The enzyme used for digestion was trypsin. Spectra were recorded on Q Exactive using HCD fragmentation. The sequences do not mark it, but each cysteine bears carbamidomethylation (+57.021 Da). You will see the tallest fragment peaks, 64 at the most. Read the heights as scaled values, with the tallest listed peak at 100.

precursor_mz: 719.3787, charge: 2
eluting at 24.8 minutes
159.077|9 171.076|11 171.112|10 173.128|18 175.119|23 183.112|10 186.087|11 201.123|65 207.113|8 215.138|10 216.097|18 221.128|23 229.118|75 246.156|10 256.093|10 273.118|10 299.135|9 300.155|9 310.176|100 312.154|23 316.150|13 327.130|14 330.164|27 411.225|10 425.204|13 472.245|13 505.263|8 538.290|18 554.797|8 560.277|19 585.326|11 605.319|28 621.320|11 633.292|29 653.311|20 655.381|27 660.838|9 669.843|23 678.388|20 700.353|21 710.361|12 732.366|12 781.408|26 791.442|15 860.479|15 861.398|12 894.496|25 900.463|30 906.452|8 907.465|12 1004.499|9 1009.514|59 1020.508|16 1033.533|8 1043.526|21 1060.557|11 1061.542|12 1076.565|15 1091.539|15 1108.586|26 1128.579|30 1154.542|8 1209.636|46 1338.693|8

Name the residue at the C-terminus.
Lysine (K)

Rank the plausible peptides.
VETVDLKDIDYK
Estimated confidence: 99%

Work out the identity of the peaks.
y2 at 310.176, y3 at 425.204, y4 at 538.290, y5 at 653.311, y6 at 781.408, y7 at 894.496, y8 at 1009.514, y8 2+ at 505.263, y9 at 1108.586, y9 2+ at 554.797, y10 at 1209.636, y10 2+ at 605.319, y11 at 1338.693, y11 2+ at 669.843, b2 at 229.118, b3 at 330.164, b8 at 900.463, b10 at 1128.579, y11-H2O 2+ at 660.838, b3-H2O at 312.154, b4-H2O at 411.225, a2 at 201.123, prec-H2O 2+ at 710.361, int. TVD at 316.150

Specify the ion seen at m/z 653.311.
At m/z 653.311: y5, corresponding to the last 5 residues (DIDYK), charge 1+.

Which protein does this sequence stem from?
Glycine cleavage system P protein (LOC104243601, A0A1U7YE93, Nicotiana sylvestris), residues 271 to 282; number of other genes with the same peptide: 2.